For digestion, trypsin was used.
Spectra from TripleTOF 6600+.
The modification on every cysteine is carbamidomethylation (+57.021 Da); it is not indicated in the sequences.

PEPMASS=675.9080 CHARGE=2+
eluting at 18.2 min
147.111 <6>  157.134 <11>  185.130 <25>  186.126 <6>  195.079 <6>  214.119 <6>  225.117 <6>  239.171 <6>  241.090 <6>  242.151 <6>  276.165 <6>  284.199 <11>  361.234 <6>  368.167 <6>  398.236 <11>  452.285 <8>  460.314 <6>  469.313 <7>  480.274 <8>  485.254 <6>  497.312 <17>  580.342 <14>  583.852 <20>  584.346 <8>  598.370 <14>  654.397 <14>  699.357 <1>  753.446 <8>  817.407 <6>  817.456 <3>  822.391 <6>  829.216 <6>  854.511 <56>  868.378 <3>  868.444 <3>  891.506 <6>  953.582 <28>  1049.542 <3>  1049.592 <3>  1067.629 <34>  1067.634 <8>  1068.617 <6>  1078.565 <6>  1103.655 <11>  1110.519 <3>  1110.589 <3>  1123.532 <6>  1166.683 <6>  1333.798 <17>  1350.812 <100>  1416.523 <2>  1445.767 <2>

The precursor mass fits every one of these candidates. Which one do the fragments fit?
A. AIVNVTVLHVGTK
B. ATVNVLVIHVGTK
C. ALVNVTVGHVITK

Answer: C

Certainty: very high
Fragment annotation: 147.111 -> y(1), 157.134 -> a(2), 185.130 -> b(2), 186.126 -> internal-VN-CO, 214.119 -> internal-VN, 284.199 -> b(3), 398.236 -> b(4), 460.314 -> y(4), 469.313 -> a(5), 480.274 -> b(5)-NH3, 497.312 -> b(5), 580.342 -> b(6)-H2O, 583.852 -> y(11)²⁺, 654.397 -> y(6), 854.511 -> y(8), 891.506 -> b(9), 953.582 -> y(9), 1049.592 -> y(10)-H2O, 1067.629 -> y(10), 1103.655 -> b(11), 1166.683 -> y(11), 1350.812 -> prec